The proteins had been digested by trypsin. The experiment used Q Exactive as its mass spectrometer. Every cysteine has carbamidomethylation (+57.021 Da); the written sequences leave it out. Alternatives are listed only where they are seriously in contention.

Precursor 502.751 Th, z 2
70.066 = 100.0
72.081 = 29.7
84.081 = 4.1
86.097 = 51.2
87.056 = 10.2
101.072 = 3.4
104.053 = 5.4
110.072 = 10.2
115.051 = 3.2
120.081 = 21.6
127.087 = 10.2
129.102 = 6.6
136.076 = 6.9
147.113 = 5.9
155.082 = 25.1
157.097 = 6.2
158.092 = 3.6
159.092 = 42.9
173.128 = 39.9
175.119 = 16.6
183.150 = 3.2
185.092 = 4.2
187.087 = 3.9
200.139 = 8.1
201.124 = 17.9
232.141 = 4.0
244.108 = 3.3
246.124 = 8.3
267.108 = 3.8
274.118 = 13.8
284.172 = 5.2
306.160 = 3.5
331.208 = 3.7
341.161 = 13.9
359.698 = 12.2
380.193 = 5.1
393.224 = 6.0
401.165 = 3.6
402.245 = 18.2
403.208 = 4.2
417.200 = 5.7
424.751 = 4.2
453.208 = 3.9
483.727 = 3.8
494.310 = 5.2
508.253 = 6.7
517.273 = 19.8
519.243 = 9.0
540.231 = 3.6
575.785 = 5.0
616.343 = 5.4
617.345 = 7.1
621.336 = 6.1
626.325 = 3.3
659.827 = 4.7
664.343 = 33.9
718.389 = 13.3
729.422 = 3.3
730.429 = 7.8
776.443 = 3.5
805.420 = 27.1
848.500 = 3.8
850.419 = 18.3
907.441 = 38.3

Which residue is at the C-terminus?
Arginine (R)

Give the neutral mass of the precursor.
The m/z less the proton mass (1.00728), all multiplied by 2, is 1003.487 Da.

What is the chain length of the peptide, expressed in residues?
It contains 9 residues.

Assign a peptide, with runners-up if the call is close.
#1 PGWFDAVGR 99%

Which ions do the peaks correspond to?
- y1, 175.119
- y2, 232.141
- y3, 331.208
- y4, 402.245
- y5, 517.273
- y6, 664.343
- y7, 850.419
- y8, 907.441
- b2, 155.082
- b3, 341.161
- y1-NH3, 158.092
- y7-NH3(2+), 417.200
- a2, 127.087
- internal-VG-CO, 129.102
- internal-VG, 157.097
- internal-GW, 244.108
- imm P, 70.066
- imm V, 72.081
- imm F, 120.081
- imm W, 159.092

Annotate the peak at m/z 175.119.
m/z 175.119 is y1: the last residue (R), charge 1+.

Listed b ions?
b2 and b3.